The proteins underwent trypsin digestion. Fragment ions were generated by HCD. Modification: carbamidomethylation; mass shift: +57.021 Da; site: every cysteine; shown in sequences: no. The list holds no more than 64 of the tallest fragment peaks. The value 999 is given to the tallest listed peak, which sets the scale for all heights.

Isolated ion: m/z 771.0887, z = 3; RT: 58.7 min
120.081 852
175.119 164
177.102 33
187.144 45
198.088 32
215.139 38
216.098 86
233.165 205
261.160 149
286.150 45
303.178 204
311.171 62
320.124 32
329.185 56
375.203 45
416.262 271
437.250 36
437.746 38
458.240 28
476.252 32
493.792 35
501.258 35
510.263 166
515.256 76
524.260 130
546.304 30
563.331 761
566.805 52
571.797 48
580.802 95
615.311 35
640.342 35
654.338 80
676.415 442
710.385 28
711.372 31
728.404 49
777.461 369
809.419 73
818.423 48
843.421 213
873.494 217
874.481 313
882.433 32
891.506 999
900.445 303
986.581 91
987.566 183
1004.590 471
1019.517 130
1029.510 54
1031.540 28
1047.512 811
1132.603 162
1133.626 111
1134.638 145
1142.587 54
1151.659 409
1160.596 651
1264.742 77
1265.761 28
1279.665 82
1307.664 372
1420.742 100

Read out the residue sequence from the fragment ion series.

The precursor at m/z 771.0887 with charge 3+ has a neutral mass of 2310.244 Da.

y ions in order from the C-terminus, measured from water plus a proton (19.018):
y1 175.119: +156.101 = R
y2 303.178: +128.059 = Q
y3 416.262: +113.084 = L/I
y4 563.331: +147.069 = F
y5 676.415: +113.084 = L/I
y6 777.461: +101.046 = T
y7 891.506: +114.045 = N
y8 1004.590: +113.084 = L/I
y9 1151.659: +147.069 = F
y10 1264.742: +113.083 = L/I
Remainder from the last y ion to MH+: 1046.51 = a gap of unknown composition

From a start of one proton (1.007), the b ions read from the N-terminal end:
b ion 615.311: +614.304 = a gap of unknown composition
b ion 843.421: +228.110 = a gap (could be D + L/I, or E + V, or M + P, in either order)
b ion 900.445: +57.024 = G
b ion 1047.512: +147.067 = F
b ion 1160.596: +113.084 = L/I
b ion 1307.664: +147.068 = F
b ion 1420.742: +113.078 = L/I

Combined: [614.304 Da][228.110 Da]GFLFLNTLFLQR. These steps give only the mass of each gap. I and L are not distinguished.

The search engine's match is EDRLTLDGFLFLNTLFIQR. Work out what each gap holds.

- EDRLT: calculated 614.302, observed 614.304
- LD: calculated 228.111, observed 228.110
The peptide's calculated mass is 2310.237 Da.

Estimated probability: 0.99
Marked peaks: 120.081 (imm. F); 175.119 (y1); 187.144 (int LT-CO); 198.088 (int NT-H2O); 215.139 (int LT); 216.098 (int NT); 233.165 (int FL-CO); 261.160 (int FL); 286.150 (y2-NH3); 303.178 (y2); 311.171 (int LNT-H2O); 320.124 (int DGF); 329.185 (int LNT); 375.203 (int FLN); 416.262 (y3); 437.250 (y7-H2O 2+); 437.746 (y7-NH3 2+); 476.252 (int FLNT); 493.792 (y8-H2O 2+); 515.256 (b9-H2O 2+); 524.260 (b9 2+); 546.304 (y4-NH3); 563.331 (y4); 571.797 (b10-H2O 2+); 580.802 (b10 2+); 615.311 (b5); 654.338 (b11 2+); 676.415 (y5); 710.385 (b6-H2O); 711.372 (b6-NH3); 777.461 (y6); 809.419 (b14-H2O 2+); 818.423 (b14 2+); 843.421 (b7); 873.494 (y7-H2O); 874.481 (y7-NH3); 882.433 (b8-H2O); 891.506 (y7); 900.445 (b8); 986.581 (y8-H2O); 987.566 (y8-NH3); 1004.590 (y8); 1019.517 (a9); 1029.510 (b9-H2O); 1047.512 (b9); 1132.603 (a10); 1134.638 (y9-NH3); 1142.587 (b10-H2O); 1151.659 (y9); 1160.596 (b10); 1264.742 (y10); 1279.665 (a11); 1307.664 (b11); 1420.742 (b12)